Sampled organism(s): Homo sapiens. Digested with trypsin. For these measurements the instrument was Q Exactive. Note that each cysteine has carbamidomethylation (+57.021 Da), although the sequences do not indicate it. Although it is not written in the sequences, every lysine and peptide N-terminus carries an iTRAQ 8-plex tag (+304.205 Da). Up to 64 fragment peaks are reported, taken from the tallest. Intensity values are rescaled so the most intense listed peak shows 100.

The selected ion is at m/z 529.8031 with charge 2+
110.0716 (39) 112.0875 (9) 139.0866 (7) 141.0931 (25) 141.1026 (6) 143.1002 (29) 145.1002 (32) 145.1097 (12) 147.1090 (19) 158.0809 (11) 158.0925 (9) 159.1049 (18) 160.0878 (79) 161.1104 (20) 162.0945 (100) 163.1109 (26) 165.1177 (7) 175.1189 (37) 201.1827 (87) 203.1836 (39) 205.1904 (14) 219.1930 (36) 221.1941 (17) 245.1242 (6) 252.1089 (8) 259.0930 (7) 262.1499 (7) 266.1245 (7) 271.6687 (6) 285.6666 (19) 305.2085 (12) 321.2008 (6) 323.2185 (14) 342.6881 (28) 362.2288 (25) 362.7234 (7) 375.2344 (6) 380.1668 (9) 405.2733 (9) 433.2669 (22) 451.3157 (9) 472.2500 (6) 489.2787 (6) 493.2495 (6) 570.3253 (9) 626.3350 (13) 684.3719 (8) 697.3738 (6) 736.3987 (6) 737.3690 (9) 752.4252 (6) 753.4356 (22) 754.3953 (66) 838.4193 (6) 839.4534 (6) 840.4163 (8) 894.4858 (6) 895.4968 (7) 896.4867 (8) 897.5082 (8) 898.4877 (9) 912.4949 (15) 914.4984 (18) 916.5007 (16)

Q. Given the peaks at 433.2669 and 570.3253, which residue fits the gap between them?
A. A difference of 137.0584 is observed; it matches histidine (H), residue mass 137.0589.

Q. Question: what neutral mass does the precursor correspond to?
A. Neutral mass: 1057.592 Da; formula: (m/z − 1.00728) × 2.

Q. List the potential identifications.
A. GAHNLSR (99%)

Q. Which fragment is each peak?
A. 175.1189 is y1 +R, 262.1499 is y2 +S, 375.2344 is y3 +L, 489.2787 is y4 +N, 626.3350 is y5 +H, 697.3738 is y6 +A, 362.2288 is b1 +G, 433.2669 is b2 +A, 570.3253 is b3 +H, 684.3719 is b4 +N, 342.6881 is b4²⁺, 158.0925 is y1-NH3, 245.1242 is y2-NH3, 472.2500 is y4-NH3, 405.2733 is a2, 110.0716 is imm(H), 112.0875 is imm(R-NH3)

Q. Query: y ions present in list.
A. y1, y2, y3, y4, y5 and y6.